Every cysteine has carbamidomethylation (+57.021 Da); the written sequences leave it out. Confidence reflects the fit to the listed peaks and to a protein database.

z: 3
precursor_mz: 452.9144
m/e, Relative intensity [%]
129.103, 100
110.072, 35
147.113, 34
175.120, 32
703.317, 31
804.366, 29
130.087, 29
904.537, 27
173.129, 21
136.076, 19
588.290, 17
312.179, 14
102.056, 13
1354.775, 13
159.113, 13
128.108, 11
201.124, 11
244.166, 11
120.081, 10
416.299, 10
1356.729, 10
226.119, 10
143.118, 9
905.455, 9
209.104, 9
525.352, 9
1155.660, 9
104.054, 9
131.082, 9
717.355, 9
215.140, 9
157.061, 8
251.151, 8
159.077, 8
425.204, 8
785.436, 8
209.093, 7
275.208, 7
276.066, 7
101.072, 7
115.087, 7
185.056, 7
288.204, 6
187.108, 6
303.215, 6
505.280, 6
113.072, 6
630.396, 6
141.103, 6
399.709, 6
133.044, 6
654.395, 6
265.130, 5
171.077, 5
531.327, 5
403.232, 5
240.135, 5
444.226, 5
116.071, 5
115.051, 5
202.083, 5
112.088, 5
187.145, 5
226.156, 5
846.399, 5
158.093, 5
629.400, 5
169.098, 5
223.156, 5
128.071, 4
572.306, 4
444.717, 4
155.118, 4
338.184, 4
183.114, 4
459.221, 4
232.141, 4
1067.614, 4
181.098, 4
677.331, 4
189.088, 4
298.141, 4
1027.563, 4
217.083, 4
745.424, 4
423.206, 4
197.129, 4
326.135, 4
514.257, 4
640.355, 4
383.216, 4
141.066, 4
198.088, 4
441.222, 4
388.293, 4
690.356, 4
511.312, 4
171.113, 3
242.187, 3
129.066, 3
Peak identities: [(102.056, "Imm-E"), (104.054, "Imm-M"), (110.072, "Imm-H"), (129.103, "y1-H2O"), (130.087, "y1-NH3"), (147.113, "y1"), (185.056, "b2-NH3"), (202.083, "b2"), (275.208, "y2"), (388.293, "y3"), (459.221, "b4"), (505.280, "y8-H2O++"), (525.352, "y4"), (572.306, "b5"), (654.395, "y5"), (785.436, "y6"), (1027.563, "y8"), (1155.660, "y9"), (1356.729, "precursor")]
What it could be:
1. SNKEIMEHIKK	99%
Precursor mass error: -1.3 ppm
Observed mass: 1355.721 Da
Stretches of unproven order: S1-N2

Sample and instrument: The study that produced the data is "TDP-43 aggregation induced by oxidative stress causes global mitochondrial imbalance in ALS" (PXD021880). Species of origin: Mus musculus. Digested with trypsin. Spectrometer: Q Exactive HF. The software merged each recognised isotope cluster into one peak at charge 1.